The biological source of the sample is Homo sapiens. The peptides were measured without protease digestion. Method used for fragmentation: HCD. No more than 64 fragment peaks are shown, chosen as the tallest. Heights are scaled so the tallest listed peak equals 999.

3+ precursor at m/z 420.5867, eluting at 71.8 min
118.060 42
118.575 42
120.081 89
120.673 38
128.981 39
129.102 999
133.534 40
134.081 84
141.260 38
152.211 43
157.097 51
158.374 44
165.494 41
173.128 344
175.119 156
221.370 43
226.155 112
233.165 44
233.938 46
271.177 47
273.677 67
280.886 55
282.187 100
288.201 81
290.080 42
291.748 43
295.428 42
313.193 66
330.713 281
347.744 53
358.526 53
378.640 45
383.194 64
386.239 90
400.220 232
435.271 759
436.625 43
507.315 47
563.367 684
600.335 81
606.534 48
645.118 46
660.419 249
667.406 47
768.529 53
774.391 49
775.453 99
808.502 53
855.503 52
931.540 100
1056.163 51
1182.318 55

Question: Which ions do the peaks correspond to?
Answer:
y1	175.119
y2	288.201
y3	435.271
y4	563.367
y4^2	282.187
y5	660.419
y5^2	330.713
y6	775.453
y8	931.540
b4	386.239
b6	600.335
y2-NH3	271.177
y4-NH3^2	273.677
a2	173.128
internal GV-CO	129.102
internal GV	157.097
internal PK	226.155
internal KGVD	400.220
F immonium	120.081

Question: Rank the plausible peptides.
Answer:
1. SLKGVDPKFLR (secure)

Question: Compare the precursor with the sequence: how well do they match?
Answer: The mass error is -1.2 ppm, as the calculated m/z is 420.5872.

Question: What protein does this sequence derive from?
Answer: Large ribosomal subunit protein eL29 (RPL29, P47914), residues 31 to 41.